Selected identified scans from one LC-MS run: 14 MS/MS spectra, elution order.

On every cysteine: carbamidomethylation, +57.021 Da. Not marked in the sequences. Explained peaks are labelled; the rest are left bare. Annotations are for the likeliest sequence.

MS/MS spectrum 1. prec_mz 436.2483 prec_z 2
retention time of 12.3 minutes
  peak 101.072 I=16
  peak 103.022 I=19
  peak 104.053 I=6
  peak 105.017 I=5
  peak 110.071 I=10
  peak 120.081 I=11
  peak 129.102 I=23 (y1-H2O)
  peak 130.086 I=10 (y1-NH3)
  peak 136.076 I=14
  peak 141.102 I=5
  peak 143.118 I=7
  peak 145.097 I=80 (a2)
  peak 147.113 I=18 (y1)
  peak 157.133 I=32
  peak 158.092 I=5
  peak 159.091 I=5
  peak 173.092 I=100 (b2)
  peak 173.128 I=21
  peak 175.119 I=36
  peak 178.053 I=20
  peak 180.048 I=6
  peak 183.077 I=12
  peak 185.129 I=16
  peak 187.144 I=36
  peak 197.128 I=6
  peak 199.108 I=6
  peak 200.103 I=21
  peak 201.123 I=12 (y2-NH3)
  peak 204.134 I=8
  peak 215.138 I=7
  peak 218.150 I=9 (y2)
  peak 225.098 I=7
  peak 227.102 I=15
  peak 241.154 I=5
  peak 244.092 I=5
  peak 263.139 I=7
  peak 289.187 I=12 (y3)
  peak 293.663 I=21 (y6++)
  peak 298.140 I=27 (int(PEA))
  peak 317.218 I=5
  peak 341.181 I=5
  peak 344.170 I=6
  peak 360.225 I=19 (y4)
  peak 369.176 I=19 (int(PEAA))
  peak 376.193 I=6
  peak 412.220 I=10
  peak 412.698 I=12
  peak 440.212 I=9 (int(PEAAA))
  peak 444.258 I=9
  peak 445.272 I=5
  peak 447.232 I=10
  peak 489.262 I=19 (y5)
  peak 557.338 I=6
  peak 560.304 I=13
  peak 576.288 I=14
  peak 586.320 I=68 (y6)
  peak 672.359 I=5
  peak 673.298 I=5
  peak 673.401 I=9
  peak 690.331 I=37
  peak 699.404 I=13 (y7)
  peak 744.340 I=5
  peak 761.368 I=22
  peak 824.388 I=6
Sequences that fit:
1) TALPEAAAK, probability 0.99

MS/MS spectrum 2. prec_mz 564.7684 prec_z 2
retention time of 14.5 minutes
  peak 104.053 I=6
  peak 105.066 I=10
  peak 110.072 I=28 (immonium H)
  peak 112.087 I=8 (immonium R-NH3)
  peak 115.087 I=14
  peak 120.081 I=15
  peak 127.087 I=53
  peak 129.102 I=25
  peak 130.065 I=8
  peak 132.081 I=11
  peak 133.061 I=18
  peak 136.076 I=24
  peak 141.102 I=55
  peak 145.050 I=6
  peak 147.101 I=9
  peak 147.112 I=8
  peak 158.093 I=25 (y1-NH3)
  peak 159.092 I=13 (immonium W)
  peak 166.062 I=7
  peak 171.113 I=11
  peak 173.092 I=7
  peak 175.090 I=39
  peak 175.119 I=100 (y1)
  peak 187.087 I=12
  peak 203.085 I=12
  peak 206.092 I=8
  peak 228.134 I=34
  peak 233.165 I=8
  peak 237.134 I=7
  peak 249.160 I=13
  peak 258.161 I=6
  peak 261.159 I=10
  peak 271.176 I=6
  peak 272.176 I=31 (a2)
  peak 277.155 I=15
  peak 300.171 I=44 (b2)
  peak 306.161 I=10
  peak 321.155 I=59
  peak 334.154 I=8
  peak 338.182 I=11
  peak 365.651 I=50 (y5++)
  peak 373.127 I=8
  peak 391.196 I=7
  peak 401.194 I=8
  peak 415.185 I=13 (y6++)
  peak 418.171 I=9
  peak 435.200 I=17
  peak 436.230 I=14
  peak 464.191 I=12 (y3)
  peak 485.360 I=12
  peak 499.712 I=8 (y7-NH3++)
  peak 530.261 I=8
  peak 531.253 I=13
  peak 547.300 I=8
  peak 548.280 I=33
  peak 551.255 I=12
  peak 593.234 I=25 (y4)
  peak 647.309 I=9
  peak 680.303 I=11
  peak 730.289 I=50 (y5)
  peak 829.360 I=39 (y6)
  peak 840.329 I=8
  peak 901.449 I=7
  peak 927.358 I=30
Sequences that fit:
1) LWVHECER, probability 0.99

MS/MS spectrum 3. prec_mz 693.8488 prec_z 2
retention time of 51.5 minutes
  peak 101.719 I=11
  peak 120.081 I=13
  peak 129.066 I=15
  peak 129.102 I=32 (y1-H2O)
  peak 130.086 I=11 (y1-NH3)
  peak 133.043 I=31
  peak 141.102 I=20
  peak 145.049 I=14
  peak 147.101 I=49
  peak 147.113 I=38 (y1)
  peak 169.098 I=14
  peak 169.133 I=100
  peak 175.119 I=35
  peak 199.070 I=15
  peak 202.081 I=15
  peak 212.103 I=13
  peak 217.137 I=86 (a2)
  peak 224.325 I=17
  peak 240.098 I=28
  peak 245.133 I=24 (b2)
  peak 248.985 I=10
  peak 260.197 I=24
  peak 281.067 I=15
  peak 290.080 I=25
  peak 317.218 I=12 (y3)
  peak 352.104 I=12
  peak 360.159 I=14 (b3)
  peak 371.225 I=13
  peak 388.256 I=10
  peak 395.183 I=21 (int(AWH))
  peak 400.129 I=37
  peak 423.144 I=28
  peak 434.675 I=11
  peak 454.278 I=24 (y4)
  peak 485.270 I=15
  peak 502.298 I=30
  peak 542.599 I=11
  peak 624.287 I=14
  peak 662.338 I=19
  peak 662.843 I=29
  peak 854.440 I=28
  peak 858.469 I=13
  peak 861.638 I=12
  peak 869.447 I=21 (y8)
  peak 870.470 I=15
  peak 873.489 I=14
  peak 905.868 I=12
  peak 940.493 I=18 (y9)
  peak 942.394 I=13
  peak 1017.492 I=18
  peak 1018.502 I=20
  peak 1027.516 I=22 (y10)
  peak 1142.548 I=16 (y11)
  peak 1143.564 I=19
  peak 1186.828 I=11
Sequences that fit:
1) LMDSAGTAWHAVK, probability 0.99

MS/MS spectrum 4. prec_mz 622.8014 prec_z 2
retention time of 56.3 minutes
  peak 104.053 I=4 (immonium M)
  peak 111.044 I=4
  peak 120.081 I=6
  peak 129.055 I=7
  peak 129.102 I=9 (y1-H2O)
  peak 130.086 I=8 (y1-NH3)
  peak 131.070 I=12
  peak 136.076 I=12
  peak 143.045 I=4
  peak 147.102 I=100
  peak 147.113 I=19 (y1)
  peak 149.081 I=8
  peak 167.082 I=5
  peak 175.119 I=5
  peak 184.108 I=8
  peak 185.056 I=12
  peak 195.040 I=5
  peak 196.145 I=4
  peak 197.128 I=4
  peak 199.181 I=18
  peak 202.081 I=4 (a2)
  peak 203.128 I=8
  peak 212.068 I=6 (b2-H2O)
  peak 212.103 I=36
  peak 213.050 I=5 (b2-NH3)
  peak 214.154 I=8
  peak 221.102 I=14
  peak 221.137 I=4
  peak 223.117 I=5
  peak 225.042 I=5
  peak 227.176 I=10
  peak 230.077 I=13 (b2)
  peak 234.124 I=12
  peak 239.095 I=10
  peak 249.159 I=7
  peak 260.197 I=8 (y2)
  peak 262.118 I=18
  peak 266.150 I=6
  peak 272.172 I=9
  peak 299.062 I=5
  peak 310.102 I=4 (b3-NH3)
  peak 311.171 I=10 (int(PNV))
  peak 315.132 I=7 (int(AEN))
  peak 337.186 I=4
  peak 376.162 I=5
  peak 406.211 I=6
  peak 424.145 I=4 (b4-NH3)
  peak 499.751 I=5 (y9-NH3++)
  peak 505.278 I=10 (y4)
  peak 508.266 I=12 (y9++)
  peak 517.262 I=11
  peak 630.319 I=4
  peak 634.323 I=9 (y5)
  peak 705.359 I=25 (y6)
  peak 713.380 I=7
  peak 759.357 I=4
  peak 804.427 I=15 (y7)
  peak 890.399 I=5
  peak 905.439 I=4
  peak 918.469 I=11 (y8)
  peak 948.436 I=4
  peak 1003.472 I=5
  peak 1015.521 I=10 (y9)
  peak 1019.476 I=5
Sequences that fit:
1) DNPNVAENMLK, probability 0.99

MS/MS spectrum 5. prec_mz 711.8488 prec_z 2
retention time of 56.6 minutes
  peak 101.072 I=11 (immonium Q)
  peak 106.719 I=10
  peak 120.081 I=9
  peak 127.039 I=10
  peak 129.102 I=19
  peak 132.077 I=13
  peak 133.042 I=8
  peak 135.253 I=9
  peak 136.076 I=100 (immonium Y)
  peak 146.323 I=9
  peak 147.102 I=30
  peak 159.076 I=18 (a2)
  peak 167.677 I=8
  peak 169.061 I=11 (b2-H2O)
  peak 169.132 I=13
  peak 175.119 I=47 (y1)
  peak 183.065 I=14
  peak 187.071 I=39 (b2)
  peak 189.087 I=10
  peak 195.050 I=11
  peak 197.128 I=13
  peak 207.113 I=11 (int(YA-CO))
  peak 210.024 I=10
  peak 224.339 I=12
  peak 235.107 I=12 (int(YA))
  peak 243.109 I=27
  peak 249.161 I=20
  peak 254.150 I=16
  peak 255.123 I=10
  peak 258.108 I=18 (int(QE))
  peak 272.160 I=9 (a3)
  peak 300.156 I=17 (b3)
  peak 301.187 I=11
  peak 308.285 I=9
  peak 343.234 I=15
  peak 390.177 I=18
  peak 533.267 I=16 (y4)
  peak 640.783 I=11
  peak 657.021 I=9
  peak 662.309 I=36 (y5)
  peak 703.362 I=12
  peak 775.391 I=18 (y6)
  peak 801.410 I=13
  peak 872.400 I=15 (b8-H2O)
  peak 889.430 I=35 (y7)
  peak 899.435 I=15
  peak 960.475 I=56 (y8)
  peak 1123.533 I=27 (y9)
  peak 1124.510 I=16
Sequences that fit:
1) EGLYANLETQER, probability 0.99

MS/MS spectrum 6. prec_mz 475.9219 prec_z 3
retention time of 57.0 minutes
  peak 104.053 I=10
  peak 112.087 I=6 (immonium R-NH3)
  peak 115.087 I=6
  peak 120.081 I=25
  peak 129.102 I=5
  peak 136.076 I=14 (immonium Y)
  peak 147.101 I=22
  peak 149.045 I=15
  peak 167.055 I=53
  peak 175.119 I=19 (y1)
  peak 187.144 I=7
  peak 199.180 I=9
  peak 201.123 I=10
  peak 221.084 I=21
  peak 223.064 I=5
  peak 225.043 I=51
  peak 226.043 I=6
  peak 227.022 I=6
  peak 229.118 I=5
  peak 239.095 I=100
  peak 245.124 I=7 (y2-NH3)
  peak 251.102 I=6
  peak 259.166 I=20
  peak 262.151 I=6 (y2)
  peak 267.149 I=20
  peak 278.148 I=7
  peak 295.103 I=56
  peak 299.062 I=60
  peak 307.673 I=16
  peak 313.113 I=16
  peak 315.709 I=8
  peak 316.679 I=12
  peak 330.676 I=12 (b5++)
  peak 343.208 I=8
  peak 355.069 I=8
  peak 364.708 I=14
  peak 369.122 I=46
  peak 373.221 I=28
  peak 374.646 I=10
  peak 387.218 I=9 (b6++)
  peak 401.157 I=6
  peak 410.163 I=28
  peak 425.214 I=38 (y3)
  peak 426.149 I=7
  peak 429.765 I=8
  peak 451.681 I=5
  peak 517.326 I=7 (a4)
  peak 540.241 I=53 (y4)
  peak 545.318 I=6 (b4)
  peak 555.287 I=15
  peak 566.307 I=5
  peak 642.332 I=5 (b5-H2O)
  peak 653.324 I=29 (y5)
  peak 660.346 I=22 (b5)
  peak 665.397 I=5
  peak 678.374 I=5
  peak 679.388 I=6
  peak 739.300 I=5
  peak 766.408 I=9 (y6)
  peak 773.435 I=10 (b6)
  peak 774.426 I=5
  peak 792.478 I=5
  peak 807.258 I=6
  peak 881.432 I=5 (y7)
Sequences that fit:
1) RKPYDLLDYSR, probability 0.99

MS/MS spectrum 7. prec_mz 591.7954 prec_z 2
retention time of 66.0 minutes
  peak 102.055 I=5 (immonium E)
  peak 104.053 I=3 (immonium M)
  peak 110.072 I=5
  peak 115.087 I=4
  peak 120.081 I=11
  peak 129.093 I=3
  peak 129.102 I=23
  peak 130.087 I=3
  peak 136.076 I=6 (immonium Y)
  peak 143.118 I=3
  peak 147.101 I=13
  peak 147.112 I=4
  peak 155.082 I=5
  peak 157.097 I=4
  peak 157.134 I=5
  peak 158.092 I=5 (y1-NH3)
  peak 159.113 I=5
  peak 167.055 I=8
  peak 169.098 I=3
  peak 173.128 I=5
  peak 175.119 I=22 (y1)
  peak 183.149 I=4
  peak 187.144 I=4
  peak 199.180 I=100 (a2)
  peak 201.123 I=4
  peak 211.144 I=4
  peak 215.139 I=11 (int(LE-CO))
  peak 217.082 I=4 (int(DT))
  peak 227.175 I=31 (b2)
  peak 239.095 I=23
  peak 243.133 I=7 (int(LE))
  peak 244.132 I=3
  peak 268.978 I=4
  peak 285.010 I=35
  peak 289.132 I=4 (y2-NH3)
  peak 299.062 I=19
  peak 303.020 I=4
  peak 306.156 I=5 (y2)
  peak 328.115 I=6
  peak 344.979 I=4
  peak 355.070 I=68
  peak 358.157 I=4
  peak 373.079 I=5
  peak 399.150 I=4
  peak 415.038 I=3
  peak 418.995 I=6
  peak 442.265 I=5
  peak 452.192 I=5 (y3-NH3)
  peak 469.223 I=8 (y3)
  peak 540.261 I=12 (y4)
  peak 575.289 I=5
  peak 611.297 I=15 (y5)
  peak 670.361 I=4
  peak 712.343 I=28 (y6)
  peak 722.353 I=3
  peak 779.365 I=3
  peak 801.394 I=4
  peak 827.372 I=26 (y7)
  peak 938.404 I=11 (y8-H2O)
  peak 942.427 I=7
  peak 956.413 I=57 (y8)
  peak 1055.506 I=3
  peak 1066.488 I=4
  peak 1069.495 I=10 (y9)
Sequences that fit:
1) LLEDTAAYMR, probability 0.99

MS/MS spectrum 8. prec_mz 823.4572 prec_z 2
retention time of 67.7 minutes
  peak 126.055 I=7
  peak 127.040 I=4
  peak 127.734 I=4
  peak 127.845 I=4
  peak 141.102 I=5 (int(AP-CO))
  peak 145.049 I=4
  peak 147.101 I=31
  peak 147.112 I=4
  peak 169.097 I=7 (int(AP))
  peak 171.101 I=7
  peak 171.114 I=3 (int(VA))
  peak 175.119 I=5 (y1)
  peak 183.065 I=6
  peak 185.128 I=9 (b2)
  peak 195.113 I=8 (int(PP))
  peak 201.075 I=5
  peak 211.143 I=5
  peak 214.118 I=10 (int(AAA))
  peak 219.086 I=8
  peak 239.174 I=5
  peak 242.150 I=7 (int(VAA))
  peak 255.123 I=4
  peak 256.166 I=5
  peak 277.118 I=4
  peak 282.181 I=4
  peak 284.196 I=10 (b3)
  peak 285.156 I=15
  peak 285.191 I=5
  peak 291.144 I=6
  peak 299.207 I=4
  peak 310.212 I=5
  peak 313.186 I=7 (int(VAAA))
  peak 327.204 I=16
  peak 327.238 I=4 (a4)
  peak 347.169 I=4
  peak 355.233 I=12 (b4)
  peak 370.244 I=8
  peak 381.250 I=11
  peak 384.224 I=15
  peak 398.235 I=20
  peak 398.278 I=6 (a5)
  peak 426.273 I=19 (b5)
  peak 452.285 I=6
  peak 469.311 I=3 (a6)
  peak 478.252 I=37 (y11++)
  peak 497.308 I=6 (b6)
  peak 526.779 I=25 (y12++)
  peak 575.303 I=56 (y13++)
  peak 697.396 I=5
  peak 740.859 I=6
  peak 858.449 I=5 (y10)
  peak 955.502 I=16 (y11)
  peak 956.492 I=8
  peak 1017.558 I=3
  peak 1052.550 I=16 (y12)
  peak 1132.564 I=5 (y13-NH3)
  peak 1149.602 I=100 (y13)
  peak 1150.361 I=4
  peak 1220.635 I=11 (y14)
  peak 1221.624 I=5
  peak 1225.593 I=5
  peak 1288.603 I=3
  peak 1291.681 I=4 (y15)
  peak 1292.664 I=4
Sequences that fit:
1) ALVAAAPPPPATSAAAGGR, probability 0.99

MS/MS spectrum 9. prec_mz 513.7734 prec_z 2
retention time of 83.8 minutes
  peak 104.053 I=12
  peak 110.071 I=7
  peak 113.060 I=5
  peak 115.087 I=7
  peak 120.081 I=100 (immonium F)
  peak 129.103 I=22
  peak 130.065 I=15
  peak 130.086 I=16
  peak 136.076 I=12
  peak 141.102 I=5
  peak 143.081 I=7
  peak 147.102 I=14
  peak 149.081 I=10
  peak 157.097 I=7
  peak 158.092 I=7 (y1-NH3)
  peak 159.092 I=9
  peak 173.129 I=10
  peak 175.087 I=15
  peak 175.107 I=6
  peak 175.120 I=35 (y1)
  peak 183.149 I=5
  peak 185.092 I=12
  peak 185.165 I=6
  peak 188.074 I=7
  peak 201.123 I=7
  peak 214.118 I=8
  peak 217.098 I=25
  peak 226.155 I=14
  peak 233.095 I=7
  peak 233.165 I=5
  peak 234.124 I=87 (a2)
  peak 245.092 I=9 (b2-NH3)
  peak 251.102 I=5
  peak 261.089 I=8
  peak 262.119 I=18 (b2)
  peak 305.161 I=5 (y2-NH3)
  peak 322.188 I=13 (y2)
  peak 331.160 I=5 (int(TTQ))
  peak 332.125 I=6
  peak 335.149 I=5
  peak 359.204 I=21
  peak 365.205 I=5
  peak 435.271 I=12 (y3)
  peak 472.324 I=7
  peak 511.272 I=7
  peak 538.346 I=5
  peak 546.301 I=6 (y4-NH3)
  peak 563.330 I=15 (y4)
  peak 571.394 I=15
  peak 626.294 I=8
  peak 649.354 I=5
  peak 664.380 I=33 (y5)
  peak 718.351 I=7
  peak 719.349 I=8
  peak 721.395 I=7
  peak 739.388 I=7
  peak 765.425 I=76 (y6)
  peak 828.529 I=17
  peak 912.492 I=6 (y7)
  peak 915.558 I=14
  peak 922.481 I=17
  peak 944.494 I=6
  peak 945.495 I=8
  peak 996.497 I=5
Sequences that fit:
1) NFTTQLFR, probability 0.99
Probable co-eluting peptide: MEAAAAAWLDAHGAR (3+), giving b2 261.089, b3 332.125, y5 511.272, y7 739.388, y9 996.497

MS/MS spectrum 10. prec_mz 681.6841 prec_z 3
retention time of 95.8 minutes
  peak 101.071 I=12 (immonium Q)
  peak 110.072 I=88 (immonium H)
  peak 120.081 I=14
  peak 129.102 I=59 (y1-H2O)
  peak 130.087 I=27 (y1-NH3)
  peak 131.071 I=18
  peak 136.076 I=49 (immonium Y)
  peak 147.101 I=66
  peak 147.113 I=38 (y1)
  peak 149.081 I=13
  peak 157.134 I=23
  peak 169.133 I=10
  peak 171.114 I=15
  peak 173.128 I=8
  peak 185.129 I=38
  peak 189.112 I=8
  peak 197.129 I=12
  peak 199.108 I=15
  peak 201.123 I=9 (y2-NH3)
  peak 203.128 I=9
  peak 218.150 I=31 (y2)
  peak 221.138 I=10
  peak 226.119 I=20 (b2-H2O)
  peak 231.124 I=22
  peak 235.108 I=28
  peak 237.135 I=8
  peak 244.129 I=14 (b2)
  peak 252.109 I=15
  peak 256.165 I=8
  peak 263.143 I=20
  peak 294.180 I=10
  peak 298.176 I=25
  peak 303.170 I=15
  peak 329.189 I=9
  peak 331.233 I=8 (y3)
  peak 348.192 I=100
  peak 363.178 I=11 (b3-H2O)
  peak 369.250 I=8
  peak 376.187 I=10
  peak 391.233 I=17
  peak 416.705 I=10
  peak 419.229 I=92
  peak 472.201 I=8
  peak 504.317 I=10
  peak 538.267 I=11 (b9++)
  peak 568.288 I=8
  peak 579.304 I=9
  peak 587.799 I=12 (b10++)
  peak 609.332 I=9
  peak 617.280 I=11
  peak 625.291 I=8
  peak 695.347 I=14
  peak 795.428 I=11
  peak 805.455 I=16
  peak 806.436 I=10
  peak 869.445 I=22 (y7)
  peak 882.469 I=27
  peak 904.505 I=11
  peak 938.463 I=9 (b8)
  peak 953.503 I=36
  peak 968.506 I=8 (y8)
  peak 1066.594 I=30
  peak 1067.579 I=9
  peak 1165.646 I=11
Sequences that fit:
1) DKHNTTLQHVYDM[+15.9949]LLAK, probability 0.90

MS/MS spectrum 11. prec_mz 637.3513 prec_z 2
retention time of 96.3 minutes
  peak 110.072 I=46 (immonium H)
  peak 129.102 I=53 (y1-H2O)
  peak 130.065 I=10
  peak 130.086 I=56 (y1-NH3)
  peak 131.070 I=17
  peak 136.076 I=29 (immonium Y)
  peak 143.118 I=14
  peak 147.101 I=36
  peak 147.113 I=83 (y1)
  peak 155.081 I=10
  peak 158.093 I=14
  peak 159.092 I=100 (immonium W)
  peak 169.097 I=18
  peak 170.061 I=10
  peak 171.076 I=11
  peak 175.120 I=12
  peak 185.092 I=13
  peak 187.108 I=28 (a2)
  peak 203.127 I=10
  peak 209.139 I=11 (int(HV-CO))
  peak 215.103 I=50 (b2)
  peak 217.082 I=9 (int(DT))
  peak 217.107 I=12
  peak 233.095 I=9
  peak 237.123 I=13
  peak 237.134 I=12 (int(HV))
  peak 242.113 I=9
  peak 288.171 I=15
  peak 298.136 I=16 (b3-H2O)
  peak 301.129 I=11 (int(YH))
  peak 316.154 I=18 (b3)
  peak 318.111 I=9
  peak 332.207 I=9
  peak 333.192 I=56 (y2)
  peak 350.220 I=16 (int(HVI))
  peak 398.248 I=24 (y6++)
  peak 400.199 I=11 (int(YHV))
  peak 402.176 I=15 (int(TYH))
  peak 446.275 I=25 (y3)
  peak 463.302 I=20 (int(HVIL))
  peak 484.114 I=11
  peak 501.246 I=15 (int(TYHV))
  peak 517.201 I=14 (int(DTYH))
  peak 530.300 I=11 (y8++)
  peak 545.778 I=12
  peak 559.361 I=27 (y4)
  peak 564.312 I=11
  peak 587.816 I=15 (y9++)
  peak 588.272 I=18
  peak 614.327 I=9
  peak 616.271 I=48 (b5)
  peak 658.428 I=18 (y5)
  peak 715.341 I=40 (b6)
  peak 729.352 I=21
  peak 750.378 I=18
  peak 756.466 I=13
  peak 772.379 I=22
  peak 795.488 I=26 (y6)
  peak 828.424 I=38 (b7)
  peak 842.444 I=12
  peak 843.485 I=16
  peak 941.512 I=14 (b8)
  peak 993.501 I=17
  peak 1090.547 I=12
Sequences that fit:
1) VDTYHVILWK, probability 0.99

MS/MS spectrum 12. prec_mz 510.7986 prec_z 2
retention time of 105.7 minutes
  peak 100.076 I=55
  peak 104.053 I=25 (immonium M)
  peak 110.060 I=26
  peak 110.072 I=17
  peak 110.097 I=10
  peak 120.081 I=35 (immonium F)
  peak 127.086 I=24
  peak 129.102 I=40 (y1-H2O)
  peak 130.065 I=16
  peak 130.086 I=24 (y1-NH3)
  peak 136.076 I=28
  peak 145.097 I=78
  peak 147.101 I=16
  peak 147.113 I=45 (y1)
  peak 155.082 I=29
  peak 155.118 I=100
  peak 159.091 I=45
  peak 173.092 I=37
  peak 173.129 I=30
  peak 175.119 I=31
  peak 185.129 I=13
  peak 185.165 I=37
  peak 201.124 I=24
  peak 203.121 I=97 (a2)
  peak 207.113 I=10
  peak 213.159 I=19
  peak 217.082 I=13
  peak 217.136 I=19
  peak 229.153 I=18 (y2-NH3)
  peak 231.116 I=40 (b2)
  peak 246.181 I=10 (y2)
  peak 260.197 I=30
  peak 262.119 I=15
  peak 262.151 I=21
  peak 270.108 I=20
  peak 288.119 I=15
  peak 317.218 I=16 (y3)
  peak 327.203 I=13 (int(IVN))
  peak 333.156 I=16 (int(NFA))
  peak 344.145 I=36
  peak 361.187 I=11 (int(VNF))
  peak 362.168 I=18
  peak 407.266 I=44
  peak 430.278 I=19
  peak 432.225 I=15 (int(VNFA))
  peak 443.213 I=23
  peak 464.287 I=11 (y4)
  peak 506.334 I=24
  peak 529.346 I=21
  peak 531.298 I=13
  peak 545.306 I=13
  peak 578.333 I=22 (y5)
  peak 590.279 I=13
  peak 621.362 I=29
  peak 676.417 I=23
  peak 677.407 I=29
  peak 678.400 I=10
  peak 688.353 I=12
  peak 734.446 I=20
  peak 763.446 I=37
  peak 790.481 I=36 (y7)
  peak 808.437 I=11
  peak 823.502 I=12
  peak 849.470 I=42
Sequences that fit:
1) VMIVNFAVK, probability 0.99
Probable co-eluting peptide: ATDLDVFLK (2+), giving b2 173.092, y2 260.197, b3 288.119, y3 407.266, y4 506.334, y5 621.362, y6 734.446, y7 849.470

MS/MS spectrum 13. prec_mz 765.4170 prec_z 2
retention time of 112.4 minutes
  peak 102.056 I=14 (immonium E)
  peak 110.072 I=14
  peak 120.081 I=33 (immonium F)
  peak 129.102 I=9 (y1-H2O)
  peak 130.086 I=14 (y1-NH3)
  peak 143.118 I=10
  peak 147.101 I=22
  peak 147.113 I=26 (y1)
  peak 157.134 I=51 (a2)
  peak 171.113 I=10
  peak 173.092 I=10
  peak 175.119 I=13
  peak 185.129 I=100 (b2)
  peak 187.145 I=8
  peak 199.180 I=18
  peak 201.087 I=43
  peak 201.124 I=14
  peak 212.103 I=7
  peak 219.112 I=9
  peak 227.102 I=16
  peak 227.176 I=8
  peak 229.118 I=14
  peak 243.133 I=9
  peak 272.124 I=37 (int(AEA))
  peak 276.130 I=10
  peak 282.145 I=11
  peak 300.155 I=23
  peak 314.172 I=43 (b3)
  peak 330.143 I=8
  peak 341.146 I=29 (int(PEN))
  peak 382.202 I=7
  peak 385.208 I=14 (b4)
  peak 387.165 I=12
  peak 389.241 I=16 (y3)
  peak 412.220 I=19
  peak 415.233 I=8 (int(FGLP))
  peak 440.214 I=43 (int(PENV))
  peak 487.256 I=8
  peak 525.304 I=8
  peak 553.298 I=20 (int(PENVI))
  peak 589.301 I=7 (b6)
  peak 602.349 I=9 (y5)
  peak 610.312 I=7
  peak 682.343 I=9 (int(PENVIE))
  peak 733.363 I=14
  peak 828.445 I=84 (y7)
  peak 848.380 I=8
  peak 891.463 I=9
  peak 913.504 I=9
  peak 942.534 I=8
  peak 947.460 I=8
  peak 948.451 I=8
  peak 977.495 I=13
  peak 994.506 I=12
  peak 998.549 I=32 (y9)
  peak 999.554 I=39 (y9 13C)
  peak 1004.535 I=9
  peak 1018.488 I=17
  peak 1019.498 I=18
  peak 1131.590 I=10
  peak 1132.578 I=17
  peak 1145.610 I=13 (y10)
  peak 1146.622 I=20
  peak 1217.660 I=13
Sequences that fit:
1) LAEAFGLPENVIEK, probability 0.99

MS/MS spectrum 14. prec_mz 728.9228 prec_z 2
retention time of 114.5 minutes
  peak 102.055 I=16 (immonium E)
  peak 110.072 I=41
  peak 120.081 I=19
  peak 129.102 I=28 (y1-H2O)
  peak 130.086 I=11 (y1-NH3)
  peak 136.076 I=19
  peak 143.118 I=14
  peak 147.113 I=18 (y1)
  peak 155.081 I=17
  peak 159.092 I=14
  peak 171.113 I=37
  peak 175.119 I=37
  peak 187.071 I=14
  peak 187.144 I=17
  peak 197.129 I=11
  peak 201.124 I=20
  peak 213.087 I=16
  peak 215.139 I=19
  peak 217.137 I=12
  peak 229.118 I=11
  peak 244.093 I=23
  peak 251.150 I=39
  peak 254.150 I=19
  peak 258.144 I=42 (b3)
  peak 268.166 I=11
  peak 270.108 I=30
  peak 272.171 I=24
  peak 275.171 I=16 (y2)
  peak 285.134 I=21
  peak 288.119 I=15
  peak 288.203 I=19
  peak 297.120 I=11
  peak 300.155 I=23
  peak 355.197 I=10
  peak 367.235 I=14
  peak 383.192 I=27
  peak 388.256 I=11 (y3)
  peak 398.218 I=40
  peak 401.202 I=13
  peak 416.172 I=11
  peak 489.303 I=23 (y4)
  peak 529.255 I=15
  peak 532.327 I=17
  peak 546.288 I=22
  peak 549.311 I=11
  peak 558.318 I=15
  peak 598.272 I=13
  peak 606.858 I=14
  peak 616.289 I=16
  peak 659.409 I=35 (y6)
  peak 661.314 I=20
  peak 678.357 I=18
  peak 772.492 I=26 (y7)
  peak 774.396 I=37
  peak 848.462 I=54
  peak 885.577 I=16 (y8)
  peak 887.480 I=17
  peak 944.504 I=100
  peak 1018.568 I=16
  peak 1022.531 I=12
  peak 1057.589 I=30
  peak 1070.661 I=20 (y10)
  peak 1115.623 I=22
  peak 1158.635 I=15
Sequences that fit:
1) SGLEGQLLGLTLQK, probability 0.99

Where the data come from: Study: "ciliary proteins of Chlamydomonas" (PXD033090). Sampled organism(s): Chlamydomonas reinhardtii. The study asks how different transition zone proteins control the protein composition of cilia in Chlamydomonas reinhardtii. Cilia were isolated from wild type and three transition zone mutants (tctn1, cep290, nphp4) and profiled by label-free proteomics. Sample conditions: strain: 21gr (CC-1690, mt+); genotype: wild type; material: cilia. Digestion enzyme: trypsin. Note that the data were acquired on Q Exactive HF with HCD fragmentation.